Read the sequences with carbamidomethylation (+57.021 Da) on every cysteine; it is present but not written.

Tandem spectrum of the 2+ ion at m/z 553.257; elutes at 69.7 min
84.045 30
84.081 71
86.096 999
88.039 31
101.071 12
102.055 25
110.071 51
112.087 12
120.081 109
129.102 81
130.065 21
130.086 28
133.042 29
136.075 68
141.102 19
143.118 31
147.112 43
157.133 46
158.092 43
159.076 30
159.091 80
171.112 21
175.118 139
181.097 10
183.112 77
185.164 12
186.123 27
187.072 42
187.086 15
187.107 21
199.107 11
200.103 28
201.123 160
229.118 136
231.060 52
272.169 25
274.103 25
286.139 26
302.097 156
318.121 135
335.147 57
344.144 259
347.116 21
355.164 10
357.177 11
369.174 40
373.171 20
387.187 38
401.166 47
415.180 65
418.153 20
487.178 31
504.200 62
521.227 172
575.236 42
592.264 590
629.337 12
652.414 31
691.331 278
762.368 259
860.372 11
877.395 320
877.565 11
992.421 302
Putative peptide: IDDAVAWCR - 99%
PTMs: only the fixed ones
Monoisotopic mass: 1104.5022 Da
Matched intensity: 83%
Cleavages seen: 8 of 8
Species: Mytilus edulis
Precursor neutral mass: 1104.499 Da
Stretches of unproven order: none
What each peak is:
86.096 → L/I immonium
592.264 → y4
877.395 → y7
992.421 → y8
691.331 → y5
344.144 → b3
762.368 → y6
521.227 → y3
201.123 → a2
302.097 → int DDA
175.118 → y1
229.118 → b2
318.121 → y2-NH3
159.091 → W immonium
415.180 → b4
504.200 → y3-NH3
335.147 → y2
231.060 → int DD
401.166 → int DDAV
158.092 → y1-NH3
187.072 → int DA
575.236 → y4-NH3
387.187 → a4
143.118 → int AV-CO
88.039 → D immonium
159.076 → int DA-CO
133.042 → C(cam) immonium
286.139 → int DAV
171.112 → int AV
347.116 → int WC
418.153 → int AWC
373.171 → y6-NH3^2+
112.087 → R-NH3 immonium
357.177 → int DAVA
860.372 → y7-NH3

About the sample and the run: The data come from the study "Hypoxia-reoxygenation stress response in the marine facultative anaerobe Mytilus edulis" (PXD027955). The sample was prepared from Mytilus edulis. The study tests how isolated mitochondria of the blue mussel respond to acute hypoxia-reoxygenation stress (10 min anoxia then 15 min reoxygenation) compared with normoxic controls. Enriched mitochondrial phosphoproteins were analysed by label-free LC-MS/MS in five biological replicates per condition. Recorded for this sample: material: digestive gland mitochondria; extract: phosphoprotein enrichment; treatment: normoxic control. Proteolysis was carried out with trypsin. Tandem mass spectra were obtained on Q Exactive.